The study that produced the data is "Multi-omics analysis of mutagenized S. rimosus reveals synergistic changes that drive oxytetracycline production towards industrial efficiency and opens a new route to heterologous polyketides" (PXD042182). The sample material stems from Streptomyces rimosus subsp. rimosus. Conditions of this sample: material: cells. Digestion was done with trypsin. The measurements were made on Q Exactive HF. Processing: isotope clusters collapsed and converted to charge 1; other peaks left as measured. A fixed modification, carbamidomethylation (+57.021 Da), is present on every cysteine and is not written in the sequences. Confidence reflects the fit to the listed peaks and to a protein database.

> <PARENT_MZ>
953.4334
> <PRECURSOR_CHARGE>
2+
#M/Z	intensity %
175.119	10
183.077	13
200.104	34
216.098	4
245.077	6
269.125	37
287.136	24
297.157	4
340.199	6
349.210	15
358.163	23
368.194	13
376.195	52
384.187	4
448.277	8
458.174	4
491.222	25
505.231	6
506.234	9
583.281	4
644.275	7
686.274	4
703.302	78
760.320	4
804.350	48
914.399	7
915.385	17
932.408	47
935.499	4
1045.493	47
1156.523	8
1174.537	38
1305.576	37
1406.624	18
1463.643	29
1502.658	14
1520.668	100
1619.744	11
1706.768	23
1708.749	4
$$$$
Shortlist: {"AQSVGGTMEIQTPDDGGSR": "99%"}
Theoretical neutral mass: 1904.8534 Da; Error: -0.6 ppm; Share of listed intensity explained: 88%; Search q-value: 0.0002; Protein: Redox sensor histidine kinase response regulator DevS (devS2, A0ABY3ZBT6); Precursor neutral mass: 1904.852 Da; Order not fixed by the main ion series: A1-Q2, P13-D14, G16-S18
Interpreted peaks: 175.119 [y1]; 183.077 [b2-NH3]; 200.104 [b2]; 216.098 [QS internal]; 269.125 [b3-H2O]; 287.136 [b3]; 368.194 [b4-H2O]; 376.195 [y4]; 491.222 [y5]; 583.281 [b7-H2O]; 686.274 [y7-NH3]; 703.302 [y7]; 804.350 [y8]; 914.399 [y9-H2O]; 915.385 [y9-NH3]; 932.408 [y9]; 1045.493 [y10]; 1156.523 [y11-H2O]; 1174.537 [y11]; 1305.576 [y12]; 1406.624 [y13]; 1463.643 [y14]; 1502.658 [y15-H2O]; 1520.668 [y15]; 1619.744 [y16]; 1706.768 [y17]